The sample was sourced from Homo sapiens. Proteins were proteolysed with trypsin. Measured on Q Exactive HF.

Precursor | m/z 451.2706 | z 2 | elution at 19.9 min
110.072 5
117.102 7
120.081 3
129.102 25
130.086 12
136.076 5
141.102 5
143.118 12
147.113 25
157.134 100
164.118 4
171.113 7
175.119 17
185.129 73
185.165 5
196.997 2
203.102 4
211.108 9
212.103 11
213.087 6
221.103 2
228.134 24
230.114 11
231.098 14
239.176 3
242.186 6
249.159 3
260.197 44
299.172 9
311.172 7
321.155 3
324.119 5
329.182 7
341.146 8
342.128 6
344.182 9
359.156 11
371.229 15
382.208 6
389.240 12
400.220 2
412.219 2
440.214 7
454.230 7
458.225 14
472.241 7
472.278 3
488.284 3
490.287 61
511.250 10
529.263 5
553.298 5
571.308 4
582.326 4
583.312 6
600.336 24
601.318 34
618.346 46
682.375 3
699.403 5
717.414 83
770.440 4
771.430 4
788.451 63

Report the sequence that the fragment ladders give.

The 2+ precursor ion, m/z 451.2706, has neutral mass 900.527 Da.

Reading from the C-terminal end, the y series starts at water plus a proton (19.018):
y1 147.113: +128.095 = K
y2 260.197: +113.084 = L/I
y3 389.240: +129.043 = E
y4 490.287: +101.047 = T
y5 618.346: +128.059 = Q
y6 717.414: +99.068 = V
y7 788.451: +71.037 = A
Intact peptide (MH+) less the final y ion: 113.08 = L/I

Matched to LAVQTELK, 900.528 Da calc. The mass differences alone cannot distinguish L from I.

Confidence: 0.99
Fragment assignments: y1-H2O (129.102), y1-NH3 (130.086), int AV-CO (143.118), y1 (147.113), a2 (157.134), int AV (171.113), b2 (185.129), int TE-CO (203.102), int QT-H2O (212.103), int TE-H2O (213.087), int VQ (228.134), int QT (230.114), int TE (231.098), y2-H2O (242.186), y2 (260.197), int AVQ (299.172), int VQT-H2O (311.172), int VQT (329.182), int QTE-H2O (341.146), int TEL (344.182), int QTE (359.156), y3-H2O (371.229), y3 (389.240), int AVQT (400.220), int VQTE (458.225), int QTEL (472.241), y4-H2O (472.278), y4 (490.287), y5-H2O (600.336), y5-NH3 (601.318), y5 (618.346), y6-H2O (699.403), y6 (717.414), y7-H2O (770.440), y7-NH3 (771.430), y7 (788.451)